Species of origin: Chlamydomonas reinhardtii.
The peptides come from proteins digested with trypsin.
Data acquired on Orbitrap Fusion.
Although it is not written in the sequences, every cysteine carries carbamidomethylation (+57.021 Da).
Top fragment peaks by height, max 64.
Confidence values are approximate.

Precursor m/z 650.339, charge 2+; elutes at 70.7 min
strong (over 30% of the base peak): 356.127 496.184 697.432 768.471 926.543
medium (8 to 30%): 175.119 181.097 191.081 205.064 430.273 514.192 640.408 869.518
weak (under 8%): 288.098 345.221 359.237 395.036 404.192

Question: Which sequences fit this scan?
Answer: EPM(+15.99)GTAGPLALAR - high

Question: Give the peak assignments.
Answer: 175.119 = y(1), 205.064 = internal M(+15.99)G, 356.127 = b(3)-H2O, 359.237 = y(3), 430.273 = y(4), 514.192 = b(5)-H2O, 640.408 = y(6), 697.432 = y(7), 768.471 = y(8), 869.518 = y(9), 926.543 = y(10)

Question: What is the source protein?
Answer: mannose-1-phosphate guanylyltransferase (CHLRE_16g672800v5, A8J3F9), residues 82 to 94.